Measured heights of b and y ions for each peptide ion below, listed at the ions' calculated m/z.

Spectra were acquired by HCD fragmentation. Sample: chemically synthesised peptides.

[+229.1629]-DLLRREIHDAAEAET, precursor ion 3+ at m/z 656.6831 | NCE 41
mass=120.066;height=666 <y1>
mass=345.197;height=512 <b1>
mass=364.237;height=77 <b4++>
mass=442.287;height=103 <b5++>
mass=458.281;height=103 <b2>
mass=506.809;height=154 <b6++>
mass=563.351;height=77 <b7++>
mass=571.365;height=77 <b3>
mass=631.880;height=231 <b8++>
mass=689.394;height=999 <b9++>
mass=724.912;height=359 <b10++>
mass=760.431;height=256 <b11++>
mass=824.952;height=410 <b12++>
mass=860.471;height=51 <b13++>

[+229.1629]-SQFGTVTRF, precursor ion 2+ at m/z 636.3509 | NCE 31
mass=166.086;height=100 <y1>
mass=317.202;height=400 <b1>
mass=322.187;height=100 <y2>
mass=423.235;height=100 <y3>
mass=445.261;height=400 <b2>
mass=522.303;height=100 <y4>
mass=553.811;height=949 <b8++>
mass=592.329;height=300 <b3>
mass=649.351;height=300 <b4>
mass=680.373;height=400 <y6>
mass=750.398;height=999 <b5>
mass=827.441;height=350 <y7>
mass=849.467;height=799 <b6>
mass=950.514;height=400 <b7>
mass=955.500;height=350 <y8>

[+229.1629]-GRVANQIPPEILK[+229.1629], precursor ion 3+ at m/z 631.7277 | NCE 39
mass=222.150;height=20 <b2++>
mass=364.224;height=120 <b5++>
mass=376.276;height=360 <y1>
mass=428.254;height=999 <b6++>
mass=443.293;height=10 <b2>
mass=463.300;height=569 <y6++>
mass=484.796;height=280 <b7++>
mass=489.360;height=350 <y2>
mass=519.842;height=20 <y7++>
mass=533.322;height=110 <b8++>
mass=602.444;height=250 <y3>
mass=613.398;height=10 <b4>
mass=646.370;height=60 <b10++>
mass=702.912;height=20 <b11++>
mass=727.441;height=60 <b5>
mass=731.486;height=110 <y4>
mass=828.539;height=340 <y5>
mass=855.500;height=230 <b6>
mass=925.592;height=310 <y6>
mass=968.584;height=110 <b7>

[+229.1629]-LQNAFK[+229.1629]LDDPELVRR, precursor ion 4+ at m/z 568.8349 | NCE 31
mass=175.119;height=30 <y1>
mass=272.190;height=50 <y4++>
mass=343.254;height=10 <b1>
mass=385.238;height=999 <y6++>
mass=442.751;height=50 <y7++>
mass=471.313;height=10 <b2>
mass=580.863;height=30 <b6++>
mass=585.356;height=10 <b3>
mass=656.393;height=10 <b4>
mass=694.919;height=70 <b8++>
mass=700.074;height=20 <b14+++>
mass=752.432;height=569 <b9++>
mass=865.480;height=10 <b11++>

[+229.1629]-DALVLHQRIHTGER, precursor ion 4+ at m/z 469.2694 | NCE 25
mass=175.119;height=60 <y1>
mass=300.148;height=10 <y5++>
mass=345.197;height=20 <b1>
mass=361.183;height=20 <y3>
mass=378.536;height=310 <y9+++>
mass=388.235;height=30 <b8+++>
mass=416.234;height=340 <b2>
mass=434.741;height=50 <y7++>
mass=439.768;height=60 <b6++>
mass=449.253;height=80 <y11+++>
mass=462.231;height=70 <y4>
mass=471.616;height=70 <b10+++>
mass=498.770;height=430 <y8++>
mass=503.798;height=10 <b7++>
mass=505.298;height=20 <b11+++>
mass=510.627;height=30 <y13+++>
mass=529.318;height=480 <b3>
mass=567.300;height=999 <y9++>
mass=581.848;height=20 <b8++>
mass=599.290;height=20 <y5>
mass=623.842;height=509 <y10++>
mass=628.387;height=509 <b4>
mass=638.390;height=20 <b9++>
mass=673.376;height=110 <y11++>
mass=706.920;height=20 <b10++>
mass=712.374;height=10 <y6>
mass=741.471;height=200 <b5>

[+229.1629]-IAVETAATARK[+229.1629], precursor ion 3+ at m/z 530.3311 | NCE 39
mass=266.692;height=40 <y2++>
mass=302.211;height=120 <y3++>
mass=343.254;height=639 <b1>
mass=352.734;height=80 <y4++>
mass=376.276;height=619 <y1>
mass=388.253;height=60 <y5++>
mass=414.291;height=480 <b2>
mass=423.772;height=90 <y6++>
mass=474.295;height=689 <y7++>
mass=513.360;height=470 <b3>
mass=532.377;height=30 <y2>
mass=538.817;height=200 <y8++>
mass=588.351;height=270 <y9++>
mass=607.359;height=110 <b10++>
mass=623.869;height=999 <y10++>
mass=642.402;height=460 <b4>
mass=704.462;height=40 <y4>
mass=743.450;height=240 <b5>
mass=775.499;height=60 <y5>
mass=814.487;height=160 <b6>
mass=846.536;height=70 <y6>
mass=885.524;height=90 <b7>
mass=947.584;height=80 <y7>
mass=986.572;height=20 <b8>
mass=1076.626;height=120 <y8>
mass=1175.695;height=40 <y9>
mass=1246.732;height=50 <y10>

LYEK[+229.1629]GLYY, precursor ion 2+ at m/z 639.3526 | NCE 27
mass=182.081;height=140 <y1>
mass=277.155;height=180 <b2>
mass=345.145;height=549 <y2>
mass=410.742;height=90 <b5++>
mass=467.284;height=70 <b6++>
mass=582.811;height=60 <y7++>
mass=763.455;height=160 <b4>
mass=820.477;height=509 <b5>
mass=872.508;height=250 <y5>
mass=933.561;height=999 <b6>
mass=1001.551;height=360 <y6>
mass=1096.624;height=60 <b7>

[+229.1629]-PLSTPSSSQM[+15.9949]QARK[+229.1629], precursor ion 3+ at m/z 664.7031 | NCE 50
mass=302.211;height=80 <y3++>
mass=366.240;height=110 <y4++>
mass=376.276;height=999 <y1>
mass=440.307;height=519 <b2>
mass=527.339;height=689 <b3>
mass=628.387;height=749 <b4>
mass=731.473;height=90 <y4>
mass=812.472;height=90 <b6>
mass=899.504;height=100 <b7>
mass=986.536;height=110 <b8>
mass=1114.594;height=80 <b9>

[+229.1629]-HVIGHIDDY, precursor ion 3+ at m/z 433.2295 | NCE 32
mass=182.081;height=310 <y1>
mass=184.118;height=110 <b1++>
mass=233.652;height=20 <b2++>
mass=297.108;height=70 <y2>
mass=318.705;height=30 <b4++>
mass=367.229;height=999 <b1>
mass=387.235;height=490 <b5++>
mass=443.777;height=50 <b6++>
mass=466.298;height=539 <b2>
mass=501.290;height=290 <b7++>
mass=558.804;height=250 <b8++>
mass=579.382;height=480 <b3>
mass=636.403;height=809 <b4>
mass=662.278;height=30 <y5>
mass=719.299;height=50 <y6>
mass=773.462;height=130 <b5>
mass=832.384;height=30 <y7>

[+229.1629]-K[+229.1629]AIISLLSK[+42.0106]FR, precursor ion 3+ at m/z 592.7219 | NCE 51
mass=175.119;height=669 <y1>
mass=294.218;height=809 <b1++>
mass=322.187;height=160 <y2>
mass=329.736;height=999 <b2++>
mass=386.278;height=789 <b3++>
mass=442.820;height=380 <b4++>
mass=486.336;height=569 <b5++>
mass=492.293;height=70 <y3>
mass=542.878;height=80 <b6++>
mass=579.325;height=150 <y4>
mass=587.428;height=240 <b1>
mass=599.420;height=10 <b7++>
mass=658.465;height=150 <b2>
mass=692.409;height=110 <y5>
mass=771.549;height=90 <b3>
mass=805.493;height=50 <y6>
mass=884.633;height=40 <b4>
mass=892.525;height=120 <y7>
mass=971.665;height=50 <b5>
mass=1005.609;height=70 <y8>
mass=1118.693;height=30 <y9>
mass=1189.730;height=50 <y10>

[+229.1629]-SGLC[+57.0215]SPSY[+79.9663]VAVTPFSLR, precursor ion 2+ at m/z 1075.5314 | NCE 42
mass=175.119;height=779 <y1>
mass=288.203;height=190 <y2>
mass=317.202;height=519 <b1>
mass=374.224;height=879 <b2>
mass=375.235;height=300 <y3>
mass=487.308;height=669 <b3>
mass=522.303;height=40 <y4>
mass=619.356;height=999 <y5>
mass=647.338;height=539 <b4>
mass=720.404;height=220 <y6>
mass=734.370;height=509 <b5>
mass=819.472;height=100 <y7>
mass=890.509;height=160 <y8>
mass=918.455;height=150 <b7>
mass=989.578;height=90 <y9>
mass=1161.485;height=70 <b8>
mass=1232.608;height=50 <y10>
mass=1260.553;height=30 <b9>
mass=1331.590;height=40 <b10>
mass=1416.692;height=40 <y12>